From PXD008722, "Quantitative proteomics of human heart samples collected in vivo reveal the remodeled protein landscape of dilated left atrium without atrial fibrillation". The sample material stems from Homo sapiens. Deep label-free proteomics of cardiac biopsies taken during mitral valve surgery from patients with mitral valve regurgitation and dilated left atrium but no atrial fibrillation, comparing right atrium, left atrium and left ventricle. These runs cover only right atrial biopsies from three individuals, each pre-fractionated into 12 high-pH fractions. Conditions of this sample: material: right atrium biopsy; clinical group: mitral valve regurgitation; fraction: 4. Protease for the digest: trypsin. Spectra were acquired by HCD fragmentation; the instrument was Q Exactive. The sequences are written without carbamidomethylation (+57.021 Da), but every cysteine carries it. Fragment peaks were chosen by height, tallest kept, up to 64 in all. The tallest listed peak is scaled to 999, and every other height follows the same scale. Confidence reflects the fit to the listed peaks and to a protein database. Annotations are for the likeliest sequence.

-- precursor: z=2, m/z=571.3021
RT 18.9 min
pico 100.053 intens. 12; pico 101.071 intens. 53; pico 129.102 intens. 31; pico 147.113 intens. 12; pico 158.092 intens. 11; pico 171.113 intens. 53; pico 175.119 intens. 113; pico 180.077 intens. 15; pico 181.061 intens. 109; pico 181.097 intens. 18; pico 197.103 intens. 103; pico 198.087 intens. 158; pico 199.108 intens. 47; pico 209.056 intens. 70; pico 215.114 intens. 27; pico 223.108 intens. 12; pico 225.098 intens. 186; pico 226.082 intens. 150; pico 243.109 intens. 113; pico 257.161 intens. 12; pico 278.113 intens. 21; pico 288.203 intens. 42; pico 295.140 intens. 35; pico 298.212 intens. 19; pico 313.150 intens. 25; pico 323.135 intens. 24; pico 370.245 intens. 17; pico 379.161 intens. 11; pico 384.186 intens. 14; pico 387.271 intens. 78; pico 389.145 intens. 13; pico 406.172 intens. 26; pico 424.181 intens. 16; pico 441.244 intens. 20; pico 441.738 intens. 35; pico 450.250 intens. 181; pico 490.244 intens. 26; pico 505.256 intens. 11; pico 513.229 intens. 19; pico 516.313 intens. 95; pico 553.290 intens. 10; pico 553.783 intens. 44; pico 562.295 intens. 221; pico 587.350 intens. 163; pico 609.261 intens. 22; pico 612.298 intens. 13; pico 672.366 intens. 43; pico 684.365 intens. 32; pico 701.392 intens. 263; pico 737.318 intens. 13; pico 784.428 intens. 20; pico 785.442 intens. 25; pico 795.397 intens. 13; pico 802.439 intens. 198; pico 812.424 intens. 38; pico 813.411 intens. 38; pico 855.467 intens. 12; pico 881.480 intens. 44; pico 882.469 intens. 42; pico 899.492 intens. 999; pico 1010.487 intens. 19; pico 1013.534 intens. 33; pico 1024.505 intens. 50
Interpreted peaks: 101.071 -> a1; 158.092 -> y1-17; 171.113 -> internal PT-28; 175.119 -> y1; 181.097 -> internal PT-18; 199.108 -> internal PT; 215.114 -> a2; 225.098 -> b2-18; 226.082 -> b2-17; 243.109 -> b2; 288.203 -> y2; 295.140 -> internal NPT-18; 313.150 -> internal NPT; 323.135 -> b3-17; 370.245 -> y3-17; 384.186 -> internal PTNA; 387.271 -> y3; 424.181 -> b4-17; 441.244 -> y8-18^2; 441.738 -> y8-17^2; 450.250 -> y8^2; 513.229 -> internal PTNAE; 516.313 -> y4; 562.295 -> p-18^2; 587.350 -> y5; 609.261 -> b6-17; 612.298 -> internal PTNAEV; 684.365 -> y6-17; 701.392 -> y6; 737.318 -> b7-18; 784.428 -> y7-18; 802.439 -> y7; 881.480 -> y8-18; 882.469 -> y8-17; 899.492 -> y8; 1013.534 -> y9
Proposed peptide: QNPTNAEVLR
ID confidence: very strong
Mods: none
Chemical formula: C47H80N16O17
Calculated monoisotopic mass: 1140.5887 Da
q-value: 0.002
Protein: Myosin light chain 4 (MYL4, P12829)
Position in protein: 87-96
Measured neutral mass: 1140.590 Da
Order not fixed by the main ion series: none